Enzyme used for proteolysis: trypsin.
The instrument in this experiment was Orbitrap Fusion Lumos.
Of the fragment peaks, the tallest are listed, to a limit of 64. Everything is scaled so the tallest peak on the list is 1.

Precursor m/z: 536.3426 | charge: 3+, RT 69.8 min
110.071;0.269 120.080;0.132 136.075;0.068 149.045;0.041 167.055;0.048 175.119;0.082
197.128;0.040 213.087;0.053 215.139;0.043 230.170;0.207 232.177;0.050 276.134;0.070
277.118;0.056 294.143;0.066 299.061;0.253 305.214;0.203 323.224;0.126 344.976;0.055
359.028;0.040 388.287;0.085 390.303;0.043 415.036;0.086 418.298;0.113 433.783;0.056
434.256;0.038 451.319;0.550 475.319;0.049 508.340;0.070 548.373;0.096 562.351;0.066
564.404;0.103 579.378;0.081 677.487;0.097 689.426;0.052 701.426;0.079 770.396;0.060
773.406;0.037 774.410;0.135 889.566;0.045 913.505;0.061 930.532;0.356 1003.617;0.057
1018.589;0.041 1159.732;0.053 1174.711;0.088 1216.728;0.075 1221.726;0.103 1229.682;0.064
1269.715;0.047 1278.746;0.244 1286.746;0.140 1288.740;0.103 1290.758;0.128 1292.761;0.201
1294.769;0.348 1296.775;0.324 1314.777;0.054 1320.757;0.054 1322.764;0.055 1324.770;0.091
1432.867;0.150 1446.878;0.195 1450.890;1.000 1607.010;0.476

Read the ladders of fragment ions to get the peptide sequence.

The precursor ion at m/z 536.3426 carries charge 3+, so its neutral mass is 1606.006 Da.

Reading the y ions from the C-terminus, with water plus a proton (19.018) as the start:
y1 451.319: +432.301 = K(+304.21)
y2 564.404: +113.085 = L/I
y3 677.487: +113.083 = L/I
y5 889.566: +212.079 = possibly D + P
The gap from the last y ion to the whole peptide (MH+) is 717.45, which corresponds to a stretch of undetermined residues

b series, read from the N-terminus, beginning at a proton (1.007):
b1 418.298: +417.291 = L/I with the terminal +304.21
b2 475.319: +57.021 = G
b3 562.351: +87.032 = S
b(n) 930.532: +368.181 = a stretch of undetermined residues
From the last b ion up to MH+ less water: 658.47 = a stretch of undetermined residues

b 562.351 plus y 889.566 differs from the neutral mass plus two protons by 156.10 = R

Combined: (+304.21)-LGSR[212.079 Da]LLK(+304.21). These steps give only the mass of each gap. Mass does not tell L from I, so L stands for either.

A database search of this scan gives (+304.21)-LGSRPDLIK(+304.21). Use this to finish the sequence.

Gap 212.079 -> PD (212.080)
Total: 1606.006 Da calculated, 1606.006 Da from the precursor.

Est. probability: 0.99
Assignments: y1 at 451.319; y2 at 564.404; y3 at 677.487; y5 at 889.566; b1 at 418.298; b2 at 475.319; b3 at 562.351; b6 at 930.532; b4-NH3 at 701.426; b6-NH3 at 913.505; a1 at 390.303; prec at 1607.010; cleaved tag at 305.214